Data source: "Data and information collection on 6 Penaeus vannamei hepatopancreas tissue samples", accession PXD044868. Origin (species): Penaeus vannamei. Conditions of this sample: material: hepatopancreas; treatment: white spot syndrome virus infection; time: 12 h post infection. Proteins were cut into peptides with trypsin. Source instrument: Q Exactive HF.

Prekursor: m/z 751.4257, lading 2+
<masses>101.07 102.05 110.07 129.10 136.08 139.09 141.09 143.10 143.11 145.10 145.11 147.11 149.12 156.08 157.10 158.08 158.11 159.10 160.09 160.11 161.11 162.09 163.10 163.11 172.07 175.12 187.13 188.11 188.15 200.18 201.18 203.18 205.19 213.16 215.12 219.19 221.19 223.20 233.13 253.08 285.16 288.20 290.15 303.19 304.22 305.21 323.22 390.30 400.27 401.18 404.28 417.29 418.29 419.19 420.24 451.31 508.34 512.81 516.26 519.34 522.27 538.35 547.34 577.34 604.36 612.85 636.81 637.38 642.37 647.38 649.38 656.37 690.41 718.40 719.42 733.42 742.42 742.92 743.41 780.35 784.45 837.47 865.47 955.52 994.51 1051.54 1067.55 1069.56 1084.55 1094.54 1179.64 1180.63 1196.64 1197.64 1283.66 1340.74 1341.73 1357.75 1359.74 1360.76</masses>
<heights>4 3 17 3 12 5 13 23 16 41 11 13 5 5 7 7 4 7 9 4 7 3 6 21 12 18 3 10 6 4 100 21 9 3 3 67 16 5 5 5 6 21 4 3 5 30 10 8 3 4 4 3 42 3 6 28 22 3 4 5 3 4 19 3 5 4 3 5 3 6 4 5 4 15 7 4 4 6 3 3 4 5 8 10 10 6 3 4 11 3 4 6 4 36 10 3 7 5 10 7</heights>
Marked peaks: y1 = 451.31, y2 = 508.34, y3 = 637.38, y4 = 784.45, y6 = 955.52, y7 = 1084.55, b1 = 418.29, b2 = 547.34, b3 = 604.36, b4 = 718.40, b5 = 865.47, b6 = 994.51, b7 = 1051.54, a1 = 390.30, a2 = 519.34, a4 = 690.41, a5 = 837.47, precursor-H2O²⁺ = 742.42, precursor-NH3²⁺ = 742.92, imm(E) = 102.05
Peptide: (itraq8)-LEGNFEGK(itraq8)
Confidence: 0.99
Modifications: an iTRAQ 8-plex tag on the N-terminus and an iTRAQ 8-plex tag on K8; Formula: C53[13C]14H108N16[15N]2O20; Theoretical neutral mass: 1500.8398 Da; Precursor error: -1.9 ppm; Bonds covered: 7 of 7; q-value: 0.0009; Protein: Titin (C7M84_010820, A0A3R7NZ48); Position in protein: 744-751; Species: Penaeus vannamei; Neutral mass: 1500.837 Da; Order not fixed by the main ion series: none